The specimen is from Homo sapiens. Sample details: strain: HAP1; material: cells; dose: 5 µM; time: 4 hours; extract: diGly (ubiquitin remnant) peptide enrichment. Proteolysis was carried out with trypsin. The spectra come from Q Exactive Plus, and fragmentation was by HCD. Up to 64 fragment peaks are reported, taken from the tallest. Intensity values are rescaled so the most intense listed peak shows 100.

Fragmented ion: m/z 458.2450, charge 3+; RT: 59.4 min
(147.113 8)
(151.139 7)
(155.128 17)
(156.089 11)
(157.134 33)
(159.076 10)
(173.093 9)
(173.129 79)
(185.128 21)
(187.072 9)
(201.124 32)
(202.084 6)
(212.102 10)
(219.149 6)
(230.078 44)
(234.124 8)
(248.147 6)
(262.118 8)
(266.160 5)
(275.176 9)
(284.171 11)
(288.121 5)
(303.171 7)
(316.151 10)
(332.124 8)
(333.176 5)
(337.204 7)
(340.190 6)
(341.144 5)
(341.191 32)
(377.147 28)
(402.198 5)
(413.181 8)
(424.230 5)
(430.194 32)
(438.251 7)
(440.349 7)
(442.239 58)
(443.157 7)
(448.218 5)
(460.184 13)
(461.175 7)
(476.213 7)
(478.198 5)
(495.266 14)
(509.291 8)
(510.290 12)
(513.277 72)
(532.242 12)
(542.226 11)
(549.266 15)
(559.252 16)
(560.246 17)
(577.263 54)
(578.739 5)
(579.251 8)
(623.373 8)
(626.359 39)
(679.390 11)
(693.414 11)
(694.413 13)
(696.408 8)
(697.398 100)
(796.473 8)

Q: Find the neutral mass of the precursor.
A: Neutral mass: 1371.713 Da; formula: (m/z − 1.00728) × 3.

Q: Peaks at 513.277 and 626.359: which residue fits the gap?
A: The residue mass of leucine or isoleucine (L/I) is 113.084, which matches the gap of 113.082.

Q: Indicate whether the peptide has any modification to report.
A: Yes. On the peptide: a heavy SILAC label on K13.

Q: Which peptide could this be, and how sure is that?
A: TVDNFVALATGEK[Label:13C(6)15N(2)], 0.99

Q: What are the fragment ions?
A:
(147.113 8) ?
(151.139 7) ?
(155.128 17) y1
(156.089 11) ?
(157.134 33) internal AL-CO
(159.076 10) internal TG
(173.093 9) internal AT
(173.129 79) a2
(185.128 21) internal AL
(187.072 9) internal GE
(201.124 32) b2
(202.084 6) internal DN-CO
(212.102 10) ?
(219.149 6) ?
(230.078 44) internal DN
(234.124 8) internal NF-CO
(248.147 6) ?
(262.118 8) internal NF
(266.160 5) y2-H2O
(275.176 9) ?
(284.171 11) y2
(288.121 5) internal TGE
(303.171 7) ?
(316.151 10) b3
(332.124 8) ?
(333.176 5) ?
(337.204 7) ?
(340.190 6) ?
(341.144 5) ?
(341.191 32) y3
(377.147 28) internal DNF
(402.198 5) a4
(413.181 8) ?
(424.230 5) y4-H2O
(430.194 32) b4
(438.251 7) ?
(440.349 7) ?
(442.239 58) y4
(443.157 7) ?
(448.218 5) ?
(460.184 13) ?
(461.175 7) ?
(476.213 7) internal VDNF
(478.198 5) ?
(495.266 14) y5-H2O
(509.291 8) ?
(510.290 12) ?
(513.277 72) y5
(532.242 12) ?
(542.226 11) ?
(549.266 15) a5
(559.252 16) b5-H2O
(560.246 17) ?
(577.263 54) b5
(578.739 5) ?
(579.251 8) ?
(623.373 8) ?
(626.359 39) y6
(679.390 11) y7-H2O
(693.414 11) ?
(694.413 13) ?
(696.408 8) ?
(697.398 100) y7
(796.473 8) y8

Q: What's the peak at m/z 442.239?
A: For m/z 442.239, the assignment is y4: the last 4 residues (TGEK), charge 1+.

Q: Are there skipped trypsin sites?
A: It has none.

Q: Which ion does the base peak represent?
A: The ion observed at m/z 697.398 is y7. It represents the last 7 residues (ALATGEK), charge 1+.